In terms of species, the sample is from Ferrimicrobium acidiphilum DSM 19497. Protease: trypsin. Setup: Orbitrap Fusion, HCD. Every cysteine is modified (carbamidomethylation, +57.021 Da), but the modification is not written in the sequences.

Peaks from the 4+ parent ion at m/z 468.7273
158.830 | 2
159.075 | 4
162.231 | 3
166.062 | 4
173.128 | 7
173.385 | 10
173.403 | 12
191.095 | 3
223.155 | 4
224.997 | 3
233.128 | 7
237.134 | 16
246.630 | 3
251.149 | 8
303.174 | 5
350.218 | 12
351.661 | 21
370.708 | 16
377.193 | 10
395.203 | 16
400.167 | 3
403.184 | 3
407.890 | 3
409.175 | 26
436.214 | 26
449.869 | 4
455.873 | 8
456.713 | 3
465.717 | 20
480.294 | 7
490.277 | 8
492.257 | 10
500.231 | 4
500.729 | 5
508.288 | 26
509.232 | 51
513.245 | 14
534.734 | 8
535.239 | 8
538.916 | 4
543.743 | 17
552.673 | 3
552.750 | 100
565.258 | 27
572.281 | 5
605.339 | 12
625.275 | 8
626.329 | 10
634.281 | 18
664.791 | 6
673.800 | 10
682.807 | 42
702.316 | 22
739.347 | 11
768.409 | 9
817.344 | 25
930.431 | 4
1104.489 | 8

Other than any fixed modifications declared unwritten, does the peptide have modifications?
No.

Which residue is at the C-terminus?
Arginine (R)

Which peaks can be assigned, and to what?
- 436.214: y4+
- 565.258: y5+
- 702.316: y6+
- 351.661: y6++
- 817.344: y7+
- 409.175: y7++
- 930.431: y8+
- 465.717: y8++
- 509.232: y9++
- 1104.489: y10+
- 552.750: y10++
- 634.281: y11++
- 682.807: y12++
- 739.347: y13++
- 538.916: y14+++
- 159.075: b2+
- 395.203: b4+
- 508.288: b5+
- 605.339: b6+
- 303.174: b6++
- 768.409: b7+
- 400.167: y7-H2O++
- 456.713: y8-H2O++
- 500.231: y9-H2O++
- 543.743: y10-H2O++
- 625.275: y11-H2O++
- 673.800: y12-H2O++
- 377.193: b4-H2O+
- 490.277: b5-H2O+
- 480.294: a5+
- 223.155: int(HI-CO)
- 237.134: int(VH)
- 251.149: int(HI)
- 350.218: int(VHI)
- 403.184: int(SSLD)

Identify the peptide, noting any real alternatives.
GTVHIPYSSLDHESSSR
Estimated probability: 99%

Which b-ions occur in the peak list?
b2, b4, b5, b6 and b7.

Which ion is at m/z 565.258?
Peak m/z 565.258 -> y5+: the last 5 residues (ESSSR), charge 1+.

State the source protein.
cysteine-S-conjugate beta-lyase (patB, A0A0D8FX10), residues 211 to 227.